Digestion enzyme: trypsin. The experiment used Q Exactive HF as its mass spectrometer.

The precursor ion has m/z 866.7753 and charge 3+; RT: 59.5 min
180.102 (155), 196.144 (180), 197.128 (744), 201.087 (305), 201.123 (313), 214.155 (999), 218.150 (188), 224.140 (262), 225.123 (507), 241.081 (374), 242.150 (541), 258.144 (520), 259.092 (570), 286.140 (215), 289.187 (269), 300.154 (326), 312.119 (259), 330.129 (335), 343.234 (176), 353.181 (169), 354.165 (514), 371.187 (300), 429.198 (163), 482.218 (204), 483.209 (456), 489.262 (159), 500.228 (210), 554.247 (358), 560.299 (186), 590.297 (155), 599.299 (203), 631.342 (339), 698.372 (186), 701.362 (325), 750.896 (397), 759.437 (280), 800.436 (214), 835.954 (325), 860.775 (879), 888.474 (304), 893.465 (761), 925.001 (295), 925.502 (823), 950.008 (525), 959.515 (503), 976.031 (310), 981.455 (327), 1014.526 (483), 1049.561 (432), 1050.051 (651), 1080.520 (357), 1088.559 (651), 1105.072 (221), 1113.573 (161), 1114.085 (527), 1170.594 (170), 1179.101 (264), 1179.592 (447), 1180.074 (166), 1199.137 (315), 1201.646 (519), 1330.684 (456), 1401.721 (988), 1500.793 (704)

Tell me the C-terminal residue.
That is lysine (K).

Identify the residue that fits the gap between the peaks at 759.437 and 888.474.
Observed difference: 129.037. Matching residue: glutamate (E). Residue mass: 129.043.

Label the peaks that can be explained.
201.087 EA internal; 201.123 y2-17; 214.155 a2; 218.150 y2; 224.140 b2-18; 225.123 b2-17; 241.081 EE-18 internal; 242.150 b2; 258.144 EK internal; 259.092 EE internal; 286.140 DAV internal; 289.187 y3; 300.154 IDA internal; 312.119 EEA-18 internal; 330.129 EEA internal; 353.181 b3-18; 354.165 b3-17; 371.187 b3; 429.198 AEID internal; 482.218 b4-18; 483.209 b4-17; 489.262 y5; 500.228 b4; 554.247 b5-17; 560.299 y6; 631.342 y7; 701.362 y14^2+; 750.896 y15^2+; 759.437 y8; 800.436 y16^2+; 835.954 y17^2+; 860.775 prec-18^3+; 888.474 y9; 893.465 y18^2+; 950.008 y19^2+; 959.515 y10; 981.455 b9-18; 1014.526 y20^2+; 1050.051 y21^2+; 1080.520 b10-18; 1088.559 y11; 1170.594 y23-17^2+; 1179.101 y23^2+; 1179.592 b11-18; 1201.646 y12; 1330.684 y13; 1401.721 y14; 1500.793 y15

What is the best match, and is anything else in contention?
#1 QLEEAEIDAVVAEIEAEKAAAEAAK: 0.99